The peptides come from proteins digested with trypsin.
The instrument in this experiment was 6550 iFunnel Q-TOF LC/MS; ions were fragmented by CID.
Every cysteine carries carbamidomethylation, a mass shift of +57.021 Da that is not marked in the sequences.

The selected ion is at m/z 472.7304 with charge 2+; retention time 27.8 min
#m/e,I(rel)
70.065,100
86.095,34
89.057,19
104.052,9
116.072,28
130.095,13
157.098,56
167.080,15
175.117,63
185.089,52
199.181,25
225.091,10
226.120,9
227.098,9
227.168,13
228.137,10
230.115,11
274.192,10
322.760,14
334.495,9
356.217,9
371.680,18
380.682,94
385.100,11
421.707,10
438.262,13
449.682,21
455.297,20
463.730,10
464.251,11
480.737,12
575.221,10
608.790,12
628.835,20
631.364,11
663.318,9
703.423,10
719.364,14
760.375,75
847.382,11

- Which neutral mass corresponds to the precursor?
  Applying (m/z − 1.00728) × 2 yields 943.446 Da.

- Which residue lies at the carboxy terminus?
  The residue is arginine (R).

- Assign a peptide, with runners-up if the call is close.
  1. PSPEEMVR 90%

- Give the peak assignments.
  Imm-P 70.07 | Imm-M 104.05 | a2 157.10 | b2-H2O 167.08 | y1 175.12 | b2 185.09 | internal PE 227.10 | y2 274.19 | y6-H2O++ 371.68 | y6++ 380.68 | precursor-H2O++ 463.73 | y5 663.32 | y6 760.38 | y7 847.38

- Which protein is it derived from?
  MORF/ORRM1/DAG-like MORF domain-containing protein (L484_020722, W9QUE4, Morus notabilis), residues 111 to 118; the same sequence is also encoded elsewhere (other genes: 1).

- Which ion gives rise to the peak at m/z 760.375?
  m/z 760.375 is y6: the last 6 residues (PEEMVR), charge 1+.